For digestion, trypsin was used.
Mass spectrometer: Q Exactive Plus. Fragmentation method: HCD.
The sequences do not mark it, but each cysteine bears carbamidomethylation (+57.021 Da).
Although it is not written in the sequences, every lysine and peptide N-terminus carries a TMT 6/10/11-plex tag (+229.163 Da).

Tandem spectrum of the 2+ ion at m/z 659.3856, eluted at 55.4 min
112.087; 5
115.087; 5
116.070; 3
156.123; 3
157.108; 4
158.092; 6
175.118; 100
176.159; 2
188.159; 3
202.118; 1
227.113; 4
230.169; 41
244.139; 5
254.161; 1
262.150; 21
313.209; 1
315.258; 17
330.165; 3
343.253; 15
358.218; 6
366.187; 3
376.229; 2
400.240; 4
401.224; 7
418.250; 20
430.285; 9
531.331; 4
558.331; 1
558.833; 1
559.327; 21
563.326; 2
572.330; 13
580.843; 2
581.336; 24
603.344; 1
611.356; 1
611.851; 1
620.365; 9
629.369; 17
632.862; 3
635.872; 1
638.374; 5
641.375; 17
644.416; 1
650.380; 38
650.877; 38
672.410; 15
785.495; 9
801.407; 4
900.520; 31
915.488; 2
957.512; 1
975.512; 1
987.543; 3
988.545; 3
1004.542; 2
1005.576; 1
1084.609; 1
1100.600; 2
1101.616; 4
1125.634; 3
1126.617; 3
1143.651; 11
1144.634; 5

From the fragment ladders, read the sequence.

For precursor m/z 659.3856 and charge 2+: neutral mass 1316.757 Da.

y series | from C-terminus | start H2O + H+ (19.018):
y1 175.118: +156.100 = R
y3 418.250: +243.132 = a gap that may be R + S (this step gives no order)
y ion 975.512: +557.262 = an open gap
Step from the final y ion to the whole peptide (MH+): 342.25 = L/I with the terminal +229.16

Reading the b ions from the N-terminus, with a proton (1.007) as the start:
b1 343.253: +342.246 = L/I with the terminal +229.16
b2 430.285: +87.032 = S
b3 559.327: +129.042 = E
b4 672.410: +113.083 = L/I
b5 785.495: +113.085 = L/I
b6 900.520: +115.025 = D
b7 987.543: +87.023 = S
b8 1143.651: +156.108 = R
Delta (MH+ - H2O - last b): 156.10 = R

The assignment is ISEIIDSRR, and calculation gives its mass as 1316.762 Da. These steps cannot tell L from I.

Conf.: almost certain
Fragment ions: [(175.118, "y1"), (418.250, "y3"), (975.512, "y8"), (343.253, "b1"), (430.285, "b2"), (559.327, "b3"), (672.410, "b4"), (785.495, "b5"), (900.520, "b6"), (987.543, "b7"), (1143.651, "b8"), (572.330, "b8^2"), (157.108, "y1-18"), (158.092, "y1-17"), (313.209, "y2-18"), (400.240, "y3-18"), (401.224, "y3-17"), (957.512, "y8-18"), (1125.634, "b8-18"), (1126.617, "b8-17"), (563.326, "b8-18^2"), (315.258, "a1"), (531.331, "a3"), (644.416, "a4"), (650.380, "precursor-18^2"), (650.877, "precursor-17^2"), (244.139, "internal SR"), (330.165, "internal SEI"), (112.087, "imm R-17"), (230.169, "cleaved tag"), (988.545, "b7 isotope")]